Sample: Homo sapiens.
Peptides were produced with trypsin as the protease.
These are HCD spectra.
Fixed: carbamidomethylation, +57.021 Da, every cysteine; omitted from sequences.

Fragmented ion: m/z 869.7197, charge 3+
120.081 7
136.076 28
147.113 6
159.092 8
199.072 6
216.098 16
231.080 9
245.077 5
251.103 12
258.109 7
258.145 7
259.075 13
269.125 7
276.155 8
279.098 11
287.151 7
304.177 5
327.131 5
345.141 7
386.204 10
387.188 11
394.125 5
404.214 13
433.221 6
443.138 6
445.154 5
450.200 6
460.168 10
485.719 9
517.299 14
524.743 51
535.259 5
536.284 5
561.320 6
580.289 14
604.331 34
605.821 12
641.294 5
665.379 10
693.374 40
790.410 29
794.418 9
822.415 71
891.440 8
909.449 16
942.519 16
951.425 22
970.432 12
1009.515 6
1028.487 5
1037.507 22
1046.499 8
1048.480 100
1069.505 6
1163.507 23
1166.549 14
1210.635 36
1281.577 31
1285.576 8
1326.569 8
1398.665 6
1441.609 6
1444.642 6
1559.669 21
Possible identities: {"FREFLESQEDYDPCWSLQ[+0.9840]EK": 0.95}
Mods: deamidation on Q18 | Precursor mass error: +3.9 ppm | Intensity explained: 70% | Bond coverage: 14 of 19 | Precursor neutral mass: 2606.137 Da
Fragment annotation: 120.081 imm. F; 136.076 imm. Y; 147.113 y1; 159.092 imm. W; 216.098 internal-SQ; 245.077 internal-ED; 251.103 internal-DY-CO; 258.109 internal-QE; 258.145 y2-H2O; 276.155 y2; 279.098 internal-DY; 287.151 b2-NH3; 304.177 b2; 327.131 internal-ESQ-H2O; 345.141 internal-ESQ; 387.188 y3-H2O; 394.125 internal-DYD; 433.221 b3; 460.168 internal-SQED; 524.743 y8++; 580.289 b4; 641.294 b10++; 665.379 a5; 693.374 b5; 794.418 a6; 822.415 b6; 891.440 b7-H2O; 909.449 b7; 951.425 y7; 1009.515 a8; 1037.507 b8; 1048.480 y8; 1163.507 y9; 1166.549 b9; 1281.577 b10; 1326.569 y10; 1441.609 y11; 1444.642 b11; 1559.669 b12